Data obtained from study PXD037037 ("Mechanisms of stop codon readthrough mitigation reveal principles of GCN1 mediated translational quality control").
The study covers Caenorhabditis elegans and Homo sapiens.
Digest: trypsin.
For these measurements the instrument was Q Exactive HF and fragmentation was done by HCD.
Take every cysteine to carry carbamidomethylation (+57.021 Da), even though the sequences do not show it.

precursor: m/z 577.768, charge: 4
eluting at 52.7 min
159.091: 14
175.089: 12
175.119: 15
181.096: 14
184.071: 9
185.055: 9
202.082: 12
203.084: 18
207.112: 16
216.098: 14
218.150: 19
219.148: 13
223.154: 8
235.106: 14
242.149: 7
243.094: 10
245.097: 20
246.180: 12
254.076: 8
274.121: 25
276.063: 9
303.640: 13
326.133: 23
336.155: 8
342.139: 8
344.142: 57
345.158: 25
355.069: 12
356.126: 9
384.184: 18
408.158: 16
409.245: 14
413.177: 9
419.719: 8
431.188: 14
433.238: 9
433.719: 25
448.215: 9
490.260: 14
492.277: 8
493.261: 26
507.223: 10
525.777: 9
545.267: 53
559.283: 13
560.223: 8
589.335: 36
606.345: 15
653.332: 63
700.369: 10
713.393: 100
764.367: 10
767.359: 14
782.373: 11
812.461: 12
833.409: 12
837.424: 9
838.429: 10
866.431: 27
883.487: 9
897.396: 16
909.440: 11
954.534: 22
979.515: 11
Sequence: RQ[+0.9840]AHLCVLASNCDEPM[+15.9949]YVK, likely, 75%
Observed mass: 2307.043 Da
Peak labels:
159.091: 14 <unassigned>
175.089: 12 <unassigned>
175.119: 15 <unassigned>
181.096: 14 <unassigned>
184.071: 9 <unassigned>
185.055: 9 <unassigned>
202.082: 12 <unassigned>
203.084: 18 <unassigned>
207.112: 16 <unassigned>
216.098: 14 <unassigned>
218.150: 19 <unassigned>
219.148: 13 <unassigned>
223.154: 8 <unassigned>
235.106: 14 <unassigned>
242.149: 7 <unassigned>
243.094: 10 <unassigned>
245.097: 20 <unassigned>
246.180: 12 <y2>
254.076: 8 <unassigned>
274.121: 25 <unassigned>
276.063: 9 <unassigned>
303.640: 13 <unassigned>
326.133: 23 <unassigned>
336.155: 8 <unassigned>
342.139: 8 <unassigned>
344.142: 57 <unassigned>
345.158: 25 <unassigned>
355.069: 12 <unassigned>
356.126: 9 <unassigned>
384.184: 18 <b6++>
408.158: 16 <internal PM[+15.9949]Y>
409.245: 14 <y3>
413.177: 9 <unassigned>
419.719: 8 <unassigned>
431.188: 14 <unassigned>
433.238: 9 <unassigned>
433.719: 25 <b7++>
448.215: 9 <unassigned>
490.260: 14 <b8++>
492.277: 8 <unassigned>
493.261: 26 <unassigned>
507.223: 10 <internal PM[+15.9949]YV>
525.777: 9 <b9++>
545.267: 53 <unassigned>
559.283: 13 <unassigned>
560.223: 8 <unassigned>
589.335: 36 <y5-CH4SO>
606.345: 15 <unassigned>
653.332: 63 <y5>
700.369: 10 <unassigned>
713.393: 100 <unassigned>
764.367: 10 <y6-H2O>
767.359: 14 <b6>
782.373: 11 <y6>
812.461: 12 <unassigned>
833.409: 12 <unassigned>
837.424: 9 <unassigned>
838.429: 10 <a7>
866.431: 27 <b7>
883.487: 9 <unassigned>
897.396: 16 <y7>
909.440: 11 <unassigned>
954.534: 22 <unassigned>
979.515: 11 <b8>